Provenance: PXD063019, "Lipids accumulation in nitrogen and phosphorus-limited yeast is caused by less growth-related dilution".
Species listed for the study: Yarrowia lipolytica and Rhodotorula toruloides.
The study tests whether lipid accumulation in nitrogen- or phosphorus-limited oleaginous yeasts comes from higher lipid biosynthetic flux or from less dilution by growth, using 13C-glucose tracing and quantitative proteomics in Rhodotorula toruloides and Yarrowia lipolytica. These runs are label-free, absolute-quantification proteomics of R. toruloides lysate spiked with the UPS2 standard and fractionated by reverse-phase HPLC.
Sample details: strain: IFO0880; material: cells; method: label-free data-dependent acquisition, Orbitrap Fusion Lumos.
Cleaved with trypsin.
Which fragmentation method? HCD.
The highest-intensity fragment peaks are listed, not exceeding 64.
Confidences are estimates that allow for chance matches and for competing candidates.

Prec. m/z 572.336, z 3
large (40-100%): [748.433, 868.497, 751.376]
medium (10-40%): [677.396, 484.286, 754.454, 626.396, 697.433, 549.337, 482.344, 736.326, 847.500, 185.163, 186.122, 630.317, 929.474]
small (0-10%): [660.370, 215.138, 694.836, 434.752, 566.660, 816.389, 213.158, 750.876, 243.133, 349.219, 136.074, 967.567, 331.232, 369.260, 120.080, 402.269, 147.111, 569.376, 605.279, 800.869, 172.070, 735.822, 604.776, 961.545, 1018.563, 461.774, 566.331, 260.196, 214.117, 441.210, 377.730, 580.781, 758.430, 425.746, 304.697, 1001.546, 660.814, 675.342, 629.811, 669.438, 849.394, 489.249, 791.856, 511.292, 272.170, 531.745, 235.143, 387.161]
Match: RVLISGAGNVAQFAALK
Reliability: confident
Molecular formula: C77H131N23O21
Monoisotopic mass: 1713.9890 Da
Matched intensity: 72%
Bonds covered: 14 of 16
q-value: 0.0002
Stretches of unproven order: R1-L3
Peaks accounted for:
| m/z | ion |
|---|---|
| 120.080 | b2-NH3^2+ |
| 147.111 | y1 |
| 172.070 | int GN |
| 185.163 | int VL-CO |
| 186.122 | int NV-CO |
| 213.158 | int VL |
| 214.117 | int NV |
| 260.196 | y2 |
| 304.697 | b6-H2O^2+ |
| 331.232 | y3 |
| 349.219 | b7^2+ |
| 369.260 | b3 |
| 377.730 | b8^2+ |
| 402.269 | y4 |
| 425.746 | b9-H2O^2+ |
| 434.752 | b9^2+ |
| 482.344 | b4 |
| 484.286 | b10^2+ |
| 511.292 | b11-NH3^2+ |
| 549.337 | y5 |
| 566.331 | precursor-H2O^3+ |
| 566.660 | precursor-NH3^3+ |
| 569.376 | b5 |
| 626.396 | b6 |
| 660.370 | y6-NH3 |
| 669.438 | a7 |
| 677.396 | y6 |
| 697.433 | b7 |
| 748.433 | y7 |
| 754.454 | b8 |
| 847.500 | y8 |
| 868.497 | b9 |
| 961.545 | y9 |
| 967.567 | b10 |
| 1001.546 | y10-NH3 |
| 1018.563 | y10 |